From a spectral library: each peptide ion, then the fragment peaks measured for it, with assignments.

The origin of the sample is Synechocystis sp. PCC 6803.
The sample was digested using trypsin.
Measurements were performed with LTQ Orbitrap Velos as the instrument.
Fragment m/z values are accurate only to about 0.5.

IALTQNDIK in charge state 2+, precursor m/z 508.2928
147.06/1
157.14/5 a2
185.15/15 b2
187.13/1
215.18/1
242.22/1
253.35/5
258.30/1
260.35/11 y2
261.36/2
286.05/1
298.41/7 b3
343.50/2
354.47/1
381.52/3
399.52/6
402.55/3
407.46/7
408.11/5
416.45/37 y7++
417.08/18
443.06/6
485.78/6
489.40/8 y4
490.47/16
491.29/7
499.46/100 p-H2O++
500.35/6
527.32/3 b5
572.36/1
595.37/3
596.42/1
600.44/1
617.38/16 y5
618.40/6 y5 iso1
641.48/2 b6
643.37/1
671.43/2
672.48/2
718.45/45 y6
719.44/14 y6 iso1
738.49/3 b7-H2O
739.48/5 b7-NH3
740.49/5
741.48/1
756.49/14 b7
757.47/6 b7 iso1
813.51/2
814.57/3 y7-NH3
831.54/63 y7
832.54/22 y7 iso1
852.50/2
868.59/2
869.49/5 b8
870.45/3 b8 iso1
902.55/12 y8
903.54/4 y8 iso1
Estimated probability: 99%

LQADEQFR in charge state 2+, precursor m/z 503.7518
175.18/2 y1
208.11/3
218.27/2
221.14/1
225.26/7 b2-NH3
242.25/24 b2
243.20/2
244.21/12
281.29/8 y4-H2O++
282.22/2
313.47/5 b3
322.59/3
333.57/1
341.33/2
357.51/2
393.71/2
394.72/4
415.25/4
428.22/16 b4
429.21/3 b4 iso1
438.58/8
444.15/6
447.44/12 y7++
485.13/13
486.23/22
486.89/13
494.08/8
495.11/20 p-H2O++
495.79/6
557.26/2 b5
579.26/6 y4
580.28/2 y4 iso1
685.33/1 b6
694.33/16 y5
695.36/5 y5 iso1
765.40/100 y6
766.35/32 y6 iso1
767.09/2
830.52/1
832.44/2 b7
876.39/2
Estimated probability: 99%